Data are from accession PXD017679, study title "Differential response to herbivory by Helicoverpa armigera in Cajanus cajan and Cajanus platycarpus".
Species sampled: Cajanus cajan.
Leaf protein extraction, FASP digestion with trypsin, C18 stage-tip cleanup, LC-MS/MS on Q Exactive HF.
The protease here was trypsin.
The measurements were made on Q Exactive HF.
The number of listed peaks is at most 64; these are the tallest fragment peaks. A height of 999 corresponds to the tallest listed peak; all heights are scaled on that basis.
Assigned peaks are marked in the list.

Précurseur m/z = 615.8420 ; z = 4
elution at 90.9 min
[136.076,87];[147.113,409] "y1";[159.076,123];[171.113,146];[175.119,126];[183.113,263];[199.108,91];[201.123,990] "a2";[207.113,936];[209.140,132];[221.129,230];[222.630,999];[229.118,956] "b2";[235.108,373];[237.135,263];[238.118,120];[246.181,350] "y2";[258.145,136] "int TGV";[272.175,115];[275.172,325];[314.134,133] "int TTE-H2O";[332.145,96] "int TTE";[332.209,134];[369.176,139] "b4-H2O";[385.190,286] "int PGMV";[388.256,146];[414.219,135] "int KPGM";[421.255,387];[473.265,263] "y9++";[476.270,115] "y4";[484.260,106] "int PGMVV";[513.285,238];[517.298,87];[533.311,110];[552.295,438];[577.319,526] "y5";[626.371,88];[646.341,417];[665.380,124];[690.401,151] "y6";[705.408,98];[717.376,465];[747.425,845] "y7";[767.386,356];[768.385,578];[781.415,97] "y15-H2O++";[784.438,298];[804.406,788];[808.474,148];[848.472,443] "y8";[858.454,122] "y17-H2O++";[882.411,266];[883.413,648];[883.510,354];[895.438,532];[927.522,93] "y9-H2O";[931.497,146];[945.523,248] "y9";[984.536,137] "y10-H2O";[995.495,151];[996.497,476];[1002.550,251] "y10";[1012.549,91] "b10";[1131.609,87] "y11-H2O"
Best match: VETGVLKPGMVVTFGPTGLTTEVK
Posterior probability: 99%
Modified residues: none; Mass error: +1.8 ppm; Matched intensity: 38%; Bonds covered: 11 of 23; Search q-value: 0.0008; Measured neutral mass: 2459.339 Da
Another precursor seems to contribute: HVLAMLDDFSAEELGAK (3+), giving 237.135 is b2, 275.172 is y3, 388.256 is y4, 421.255 is b4, 517.298 is y5, 552.295 is b5, 646.341 is y6, 665.380 is b6, 717.376 is y7, 804.406 is y8, 895.438 is b8